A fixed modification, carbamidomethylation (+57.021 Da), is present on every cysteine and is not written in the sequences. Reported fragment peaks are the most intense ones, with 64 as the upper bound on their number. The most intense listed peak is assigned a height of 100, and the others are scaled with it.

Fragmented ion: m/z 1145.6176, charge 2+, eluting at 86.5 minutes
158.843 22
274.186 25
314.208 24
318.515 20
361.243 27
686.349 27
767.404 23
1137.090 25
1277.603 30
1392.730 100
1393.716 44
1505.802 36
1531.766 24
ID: KRSLSVTAEGPHEIVWPEVR
Assignment confidence: toss-up, 60%
Lower-ranked matches: another sequence or form, toss-up, 40%
Peak labels: 1392.73 is b13 | 1505.80 is b14 | 686.35 is y5 | 1137.09 is parent-NH3++ | 274.19 is y2

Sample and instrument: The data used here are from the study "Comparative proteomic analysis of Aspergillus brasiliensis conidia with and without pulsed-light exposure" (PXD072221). Sample source (organism): Aspergillus brasiliensis CBS 101740. The sample: strain: CBS 101740; material: conidia; treatment: pulsed light; dose: 1.24 J/cm2. Digestion enzyme: trypsin. Instrument | Q Exactive HF.